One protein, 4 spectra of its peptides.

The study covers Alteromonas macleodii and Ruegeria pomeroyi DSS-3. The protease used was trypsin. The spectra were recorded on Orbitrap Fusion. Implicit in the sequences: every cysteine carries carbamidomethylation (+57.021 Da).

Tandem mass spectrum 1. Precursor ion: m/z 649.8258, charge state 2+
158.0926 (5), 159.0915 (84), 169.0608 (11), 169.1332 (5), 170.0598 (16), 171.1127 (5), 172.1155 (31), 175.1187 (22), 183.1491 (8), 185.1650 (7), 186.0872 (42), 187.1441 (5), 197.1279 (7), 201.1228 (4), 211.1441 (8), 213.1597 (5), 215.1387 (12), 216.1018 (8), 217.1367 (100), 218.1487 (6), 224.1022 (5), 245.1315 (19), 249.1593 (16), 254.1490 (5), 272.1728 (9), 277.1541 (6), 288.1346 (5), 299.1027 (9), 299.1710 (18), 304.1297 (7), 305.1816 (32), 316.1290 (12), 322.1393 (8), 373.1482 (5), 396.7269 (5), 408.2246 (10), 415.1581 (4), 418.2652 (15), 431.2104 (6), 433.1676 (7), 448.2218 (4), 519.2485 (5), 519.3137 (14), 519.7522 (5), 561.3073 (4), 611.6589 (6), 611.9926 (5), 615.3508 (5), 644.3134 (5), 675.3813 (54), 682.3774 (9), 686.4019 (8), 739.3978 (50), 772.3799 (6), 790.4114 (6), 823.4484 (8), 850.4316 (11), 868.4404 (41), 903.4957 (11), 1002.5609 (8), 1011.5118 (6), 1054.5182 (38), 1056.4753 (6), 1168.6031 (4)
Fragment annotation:
217.14 a(2)
159.09 Imm-W
739.40 y(7)
868.44 y(8)
1054.52 y(9)
305.18 y(3)
245.13 b(2)
418.27 y(4)
519.31 y(5)
316.13 int. WE
215.14 int. TI
850.43 y(8)-H2O
682.38 y(6)
322.14 int. GYT
304.13 int. GYT-H2O
197.13 int. TI-H2O
431.21 b(3)
218.15 y(2)
288.13 int. WE-CO
519.75 y(9)-NH3++ M+1
373.15 int. WEG
519.25 y(9)-NH3++
187.14 int. TI-CO
201.12 y(2)-NH3
Peptide: MLWEGYTISAK
Posterior probability: 99%

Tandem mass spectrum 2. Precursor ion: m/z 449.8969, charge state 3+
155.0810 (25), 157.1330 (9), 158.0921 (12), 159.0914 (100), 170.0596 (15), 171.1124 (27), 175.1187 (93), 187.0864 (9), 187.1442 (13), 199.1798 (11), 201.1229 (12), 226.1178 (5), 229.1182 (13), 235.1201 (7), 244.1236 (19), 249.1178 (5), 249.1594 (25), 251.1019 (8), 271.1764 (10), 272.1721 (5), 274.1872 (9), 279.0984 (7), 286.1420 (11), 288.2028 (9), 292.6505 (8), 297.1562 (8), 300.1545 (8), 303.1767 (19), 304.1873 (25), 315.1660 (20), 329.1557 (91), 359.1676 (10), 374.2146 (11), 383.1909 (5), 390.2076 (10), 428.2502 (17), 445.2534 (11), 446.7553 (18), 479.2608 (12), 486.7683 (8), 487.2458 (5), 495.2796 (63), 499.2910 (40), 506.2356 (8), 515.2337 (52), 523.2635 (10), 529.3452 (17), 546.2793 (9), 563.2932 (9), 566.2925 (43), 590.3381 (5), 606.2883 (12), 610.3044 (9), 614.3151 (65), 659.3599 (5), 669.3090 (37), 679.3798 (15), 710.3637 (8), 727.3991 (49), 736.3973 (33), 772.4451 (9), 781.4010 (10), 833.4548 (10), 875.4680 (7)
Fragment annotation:
159.09 Imm-W
175.12 y(1)
329.16 b(3)
515.23 b(4)
566.29 y(4)
669.31 b(6)
736.40 y(6)
171.11 int. GL
155.08 int. PG
679.38 y(5)
229.12 int. LD
158.09 y(1)-NH3
201.12 int. LD-CO
833.45 y(7)
271.18 y(2)-NH3
288.20 y(2)
251.10 int. DY-CO
279.10 int. DY
249.12 b(4)-H2O++
383.19 b(7)-NH3++
Peptide: RGDWPGLDYLR
Posterior probability: 99%

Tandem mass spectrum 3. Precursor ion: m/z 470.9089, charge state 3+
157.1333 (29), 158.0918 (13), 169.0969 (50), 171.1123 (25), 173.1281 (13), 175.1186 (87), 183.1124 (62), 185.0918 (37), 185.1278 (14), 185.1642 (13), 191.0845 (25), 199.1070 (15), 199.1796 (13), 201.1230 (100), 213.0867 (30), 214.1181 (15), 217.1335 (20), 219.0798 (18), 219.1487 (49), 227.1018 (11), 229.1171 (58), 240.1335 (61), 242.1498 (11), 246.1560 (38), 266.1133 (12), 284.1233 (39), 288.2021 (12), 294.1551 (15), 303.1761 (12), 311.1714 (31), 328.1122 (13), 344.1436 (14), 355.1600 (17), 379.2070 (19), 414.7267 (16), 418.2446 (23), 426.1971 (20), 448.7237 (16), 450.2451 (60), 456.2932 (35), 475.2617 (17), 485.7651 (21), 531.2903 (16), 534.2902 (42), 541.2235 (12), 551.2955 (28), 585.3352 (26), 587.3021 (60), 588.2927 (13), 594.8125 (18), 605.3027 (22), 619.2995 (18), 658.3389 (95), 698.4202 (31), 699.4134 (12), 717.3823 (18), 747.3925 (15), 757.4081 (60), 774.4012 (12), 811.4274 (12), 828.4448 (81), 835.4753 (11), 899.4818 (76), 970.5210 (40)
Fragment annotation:
201.12 a(2)
658.34 y(5)
175.12 y(1)
828.44 y(7)
899.48 y(8)
240.13 int. PAA
450.25 y(3)
757.41 y(6)
587.30 y(4)
229.12 b(2)
169.10 int. PA
534.29 y(10)++
970.52 y(9)
284.12 int. DPA
185.09 int. DP-CO
311.17 int. PAAA
213.09 int. DP
171.11 int. AV
485.77 y(9)++
379.21 y(6)++
355.16 int. DPAA
414.73 y(7)++
294.16 y(4)++
214.12 int. AAA
344.14 b(3)
328.11 int. DDP
158.09 y(1)-NH3
303.18 y(2)
242.15 int. AAV
Peptide: LDDPAAAVAHFQR
Posterior probability: 99%
Looks chimeric with: FVTPEHLEPLAR/3 at m/z 470.26, with y(2) 246.16, y(4) 456.29, y(5) 585.34, y(6) 698.42, y(7) 835.48

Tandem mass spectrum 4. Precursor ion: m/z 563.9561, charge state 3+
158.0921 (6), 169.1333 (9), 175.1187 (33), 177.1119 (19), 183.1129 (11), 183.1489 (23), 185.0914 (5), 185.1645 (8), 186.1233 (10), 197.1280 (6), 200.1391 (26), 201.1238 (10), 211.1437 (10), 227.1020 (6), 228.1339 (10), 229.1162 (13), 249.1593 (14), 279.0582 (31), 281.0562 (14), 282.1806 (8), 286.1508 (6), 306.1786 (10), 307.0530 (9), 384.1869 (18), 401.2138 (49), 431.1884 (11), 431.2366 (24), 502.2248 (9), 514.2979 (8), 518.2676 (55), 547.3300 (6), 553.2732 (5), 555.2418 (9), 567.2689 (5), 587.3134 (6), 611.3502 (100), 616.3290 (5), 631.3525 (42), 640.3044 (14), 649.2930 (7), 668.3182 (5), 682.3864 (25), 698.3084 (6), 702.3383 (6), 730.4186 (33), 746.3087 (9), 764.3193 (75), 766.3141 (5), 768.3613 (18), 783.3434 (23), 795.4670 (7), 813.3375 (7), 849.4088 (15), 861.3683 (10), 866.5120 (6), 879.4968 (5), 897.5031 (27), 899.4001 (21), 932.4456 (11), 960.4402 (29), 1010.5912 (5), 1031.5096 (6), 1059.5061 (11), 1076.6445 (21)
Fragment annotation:
764.32 b(6)
518.27 y(6)
631.35 y(7)
730.42 y(8)
175.12 y(1)
960.44 b(8)
431.24 y(5)
1059.51 b(9)
431.19 b(7)++
932.45 a(8)
861.37 b(7)
502.22 b(4)
746.31 b(6)-H2O
649.29 b(5)
286.15 b(2)
158.09 y(1)-NH3
1031.51 a(9)
Peptide: RESEFDPVVISGAGAR
Posterior probability: 99%
Looks chimeric with: LDTTGKPIAIAPIPER/3 at m/z 564.66, with b(2) 229.12, y(3) 401.21, y(4) 514.30, y(5) 611.35, b(6) 616.33, y(6) 682.39, y(7) 795.47, y(8) 866.51, b(9) 897.50, b(10) 1010.59, y(10) 1076.64

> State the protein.
Transglycosylase, Slt family (SPO3555, Q5LMK8, Ruegeria pomeroyi).

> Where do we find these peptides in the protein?
RGDWPGLDYLR (90-100), MLWEGYTISAK (186-196), LDDPAAAVAHFQR (329-341), RESEFDPVVISGAGAR (512-527).

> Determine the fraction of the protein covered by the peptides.
In residues: 51 of 668, or 8%.